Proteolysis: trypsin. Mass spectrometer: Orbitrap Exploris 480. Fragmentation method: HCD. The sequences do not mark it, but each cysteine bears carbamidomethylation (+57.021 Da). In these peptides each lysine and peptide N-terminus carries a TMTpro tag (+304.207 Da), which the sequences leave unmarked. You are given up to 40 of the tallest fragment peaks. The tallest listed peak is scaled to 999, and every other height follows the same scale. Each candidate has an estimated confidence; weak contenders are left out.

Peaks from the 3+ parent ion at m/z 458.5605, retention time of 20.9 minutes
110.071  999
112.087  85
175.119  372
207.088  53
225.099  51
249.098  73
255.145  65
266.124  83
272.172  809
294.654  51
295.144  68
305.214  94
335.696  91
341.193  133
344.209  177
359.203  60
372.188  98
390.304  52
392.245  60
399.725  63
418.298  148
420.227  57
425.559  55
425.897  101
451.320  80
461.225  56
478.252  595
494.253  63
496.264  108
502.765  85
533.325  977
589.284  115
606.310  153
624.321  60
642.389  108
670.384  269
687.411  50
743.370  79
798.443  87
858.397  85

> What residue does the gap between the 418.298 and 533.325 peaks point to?
The separation is 115.027, consistent with aspartate (D) at residue mass 115.027.

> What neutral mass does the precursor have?
M = (m/z − 1.00728) × 3 = 1372.660 Da.

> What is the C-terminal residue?
R = arginine.

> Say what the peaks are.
[(175.119, "y1+ +R"), (272.172, "y2+ +P"), (418.298, "b1+ +L"), (533.325, "b2+ +D"), (670.384, "b3+ +H"), (335.696, "b3++"), (798.443, "b4+ +Q"), (399.725, "b4++"), (255.145, "y2-NH3+"), (341.193, "y3-H3PO4+"), (478.252, "y4-H3PO4+"), (606.310, "y5-H3PO4+"), (743.370, "y6-H3PO4+"), (372.188, "y6-H3PO4++"), (858.397, "y7-H3PO4+"), (502.765, "b6-H3PO4++"), (390.304, "a1+"), (642.389, "a3+"), (425.897, "p-H3PO4+++"), (266.124, "int(HQ)"), (110.071, "imm(H)"), (112.087, "imm(R-NH3)"), (305.214, "tag ion")]

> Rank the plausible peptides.
LDHQHS[Phospho]PR (0.99)